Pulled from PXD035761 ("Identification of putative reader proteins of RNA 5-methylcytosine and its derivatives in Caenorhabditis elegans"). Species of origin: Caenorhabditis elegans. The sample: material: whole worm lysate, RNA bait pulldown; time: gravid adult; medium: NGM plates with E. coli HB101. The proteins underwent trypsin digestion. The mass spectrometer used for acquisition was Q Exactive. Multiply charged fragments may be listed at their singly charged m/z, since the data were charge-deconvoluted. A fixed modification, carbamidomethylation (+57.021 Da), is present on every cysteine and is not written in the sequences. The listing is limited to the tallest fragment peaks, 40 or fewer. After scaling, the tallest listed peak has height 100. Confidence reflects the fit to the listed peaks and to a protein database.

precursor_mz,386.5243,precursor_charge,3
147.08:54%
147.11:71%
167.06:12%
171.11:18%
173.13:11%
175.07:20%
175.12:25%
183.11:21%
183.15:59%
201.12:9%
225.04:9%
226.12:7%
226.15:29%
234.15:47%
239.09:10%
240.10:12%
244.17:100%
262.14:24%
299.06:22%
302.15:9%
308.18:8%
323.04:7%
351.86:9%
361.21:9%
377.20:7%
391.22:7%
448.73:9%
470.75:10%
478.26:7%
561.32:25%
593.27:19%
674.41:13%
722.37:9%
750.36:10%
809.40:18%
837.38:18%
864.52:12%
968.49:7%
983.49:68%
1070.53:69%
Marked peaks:
- 147.11: y1 +K
- 234.15: y2 +S
- 478.26: y4 +PF
- 391.22: y6++ +RF
- 448.73: y7++ +D
- 983.49: y8 +S
- 1070.53: y9 +S
- 175.07: b2 +SS
- 147.08: a2
Sequence: SSSDRFPFSK
P(correct): 99%
Alternative assignments: n/a
PTMs: none
Theoretical neutral mass: 1156.5513 Da
Mass error: -0.2 ppm
Matched intensity: 39%
Cleavages seen: 7 of 9
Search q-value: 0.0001
Species: Caenorhabditis elegans
Precursor neutral mass: 1156.551 Da
Order taken from the database: R5-F6, P7-F8